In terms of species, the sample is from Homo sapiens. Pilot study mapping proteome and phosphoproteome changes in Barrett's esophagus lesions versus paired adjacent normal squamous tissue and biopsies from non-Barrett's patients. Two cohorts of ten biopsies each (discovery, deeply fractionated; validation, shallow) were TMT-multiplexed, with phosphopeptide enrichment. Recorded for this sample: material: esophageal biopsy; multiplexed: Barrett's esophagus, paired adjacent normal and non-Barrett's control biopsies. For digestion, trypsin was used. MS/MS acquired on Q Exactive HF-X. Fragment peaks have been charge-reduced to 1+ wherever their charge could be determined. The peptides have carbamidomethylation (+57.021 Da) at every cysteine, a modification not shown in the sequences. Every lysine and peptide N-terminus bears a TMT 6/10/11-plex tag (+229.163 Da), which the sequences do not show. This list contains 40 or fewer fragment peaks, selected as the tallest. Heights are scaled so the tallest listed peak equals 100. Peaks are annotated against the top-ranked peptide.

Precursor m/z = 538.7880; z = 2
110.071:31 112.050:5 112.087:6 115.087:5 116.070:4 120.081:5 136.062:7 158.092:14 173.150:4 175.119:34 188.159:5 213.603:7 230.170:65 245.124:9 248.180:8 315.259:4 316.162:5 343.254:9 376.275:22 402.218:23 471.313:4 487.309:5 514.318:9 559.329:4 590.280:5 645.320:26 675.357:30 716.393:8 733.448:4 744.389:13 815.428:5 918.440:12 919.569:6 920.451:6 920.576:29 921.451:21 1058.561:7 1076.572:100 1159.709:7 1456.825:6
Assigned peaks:
175.12: y1
675.36: y6
402.22: b2
645.32: b4
744.39: b5
815.43: b6
158.09: y1-NH3
245.12: y2-NH3
316.16: y3-NH3
716.39: a5
1076.57: p
112.09: immonium R-NH3
230.17: whole tag
ID: GDWGVASR [confident]
Mods: only the fixed ones | Precursor mass error: +0.1 ppm | Share of listed intensity explained: 58% | Cleavages seen: 5 of 7 | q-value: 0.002 | Species: Homo sapiens